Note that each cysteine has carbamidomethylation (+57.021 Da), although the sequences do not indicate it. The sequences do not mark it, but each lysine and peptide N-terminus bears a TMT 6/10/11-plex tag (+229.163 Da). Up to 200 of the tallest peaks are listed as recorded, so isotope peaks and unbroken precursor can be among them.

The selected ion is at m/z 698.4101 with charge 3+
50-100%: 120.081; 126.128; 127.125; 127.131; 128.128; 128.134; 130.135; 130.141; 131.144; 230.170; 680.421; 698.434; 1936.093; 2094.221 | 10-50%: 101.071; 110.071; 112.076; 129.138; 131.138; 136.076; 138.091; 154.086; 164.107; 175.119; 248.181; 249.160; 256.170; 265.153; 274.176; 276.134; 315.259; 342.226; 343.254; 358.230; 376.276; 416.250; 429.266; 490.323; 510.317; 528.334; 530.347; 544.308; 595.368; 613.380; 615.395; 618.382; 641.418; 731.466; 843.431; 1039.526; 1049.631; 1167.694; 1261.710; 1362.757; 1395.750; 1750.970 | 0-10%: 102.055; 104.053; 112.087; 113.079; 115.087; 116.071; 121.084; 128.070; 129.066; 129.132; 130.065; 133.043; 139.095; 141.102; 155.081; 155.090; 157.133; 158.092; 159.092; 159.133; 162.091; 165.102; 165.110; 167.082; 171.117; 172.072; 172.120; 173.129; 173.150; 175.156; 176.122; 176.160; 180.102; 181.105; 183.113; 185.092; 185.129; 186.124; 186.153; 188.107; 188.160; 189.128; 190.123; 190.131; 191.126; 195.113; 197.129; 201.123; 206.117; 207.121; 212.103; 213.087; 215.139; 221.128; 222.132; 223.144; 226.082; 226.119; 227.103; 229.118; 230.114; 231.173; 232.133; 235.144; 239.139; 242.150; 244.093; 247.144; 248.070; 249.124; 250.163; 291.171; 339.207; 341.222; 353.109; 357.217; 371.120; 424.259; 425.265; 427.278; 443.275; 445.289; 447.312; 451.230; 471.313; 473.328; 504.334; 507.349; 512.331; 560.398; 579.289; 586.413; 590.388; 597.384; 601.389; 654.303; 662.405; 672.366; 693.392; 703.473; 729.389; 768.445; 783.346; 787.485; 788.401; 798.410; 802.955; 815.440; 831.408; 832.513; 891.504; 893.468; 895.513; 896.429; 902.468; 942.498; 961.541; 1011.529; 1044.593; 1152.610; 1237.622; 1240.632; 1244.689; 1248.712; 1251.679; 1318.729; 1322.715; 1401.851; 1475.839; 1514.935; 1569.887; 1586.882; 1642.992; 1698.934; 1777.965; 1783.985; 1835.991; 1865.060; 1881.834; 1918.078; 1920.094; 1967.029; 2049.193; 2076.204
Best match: LFQITPDKIQFER
Estimated probability: 99%
PTMs: only the fixed ones | Calculated monoisotopic mass: 2092.2087 Da | Error: -0.1 ppm | Explained intensity: 46% | Cleavages seen: 10 of 12 | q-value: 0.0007 | Protein's organism: Homo sapiens
Assignments:
m/z 101.07: imm(Q)
m/z 102.06: imm(E)
m/z 112.09: imm(R-17)
m/z 120.08: imm(F)
m/z 121.08: imm(F) isotope
m/z 126.13: reporter
m/z 127.13: reporter
m/z 127.13: reporter
m/z 128.13: reporter
m/z 128.13: reporter
m/z 129.13: reporter
m/z 129.14: reporter
m/z 130.14: reporter
m/z 130.14: reporter
m/z 131.14: reporter
m/z 131.14: reporter
m/z 158.09: y1-17
m/z 175.12: y1
m/z 176.12: y1 isotope
m/z 226.12: y3^2+
m/z 230.17: intact tag
m/z 231.17: intact tag isotope
m/z 315.26: a1
m/z 343.25: b1
m/z 451.23: y3
m/z 490.32: b2
m/z 579.29: y4
m/z 590.39: a3
m/z 618.38: b3
m/z 703.47: a4
m/z 731.47: b4
m/z 832.51: b5
m/z 1044.59: b7
m/z 1049.63: y6
m/z 1244.69: y8-17
m/z 1261.71: y8
m/z 1362.76: y9
m/z 1401.85: b8
m/z 1475.84: y10
m/z 1514.94: b9
m/z 1586.88: y11-17
m/z 1642.99: b10
m/z 1750.97: y12

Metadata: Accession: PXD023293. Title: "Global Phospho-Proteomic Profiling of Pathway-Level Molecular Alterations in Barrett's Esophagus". The biological source of the sample is Homo sapiens. Sample details: material: esophageal biopsy; multiplexed: Barrett's esophagus, paired adjacent normal and non-Barrett's control biopsies. Digested with trypsin. The mass spectrometer was Q Exactive HF-X. Where isotope peaks gave a fragment's charge, it was converted to its singly charged m/z.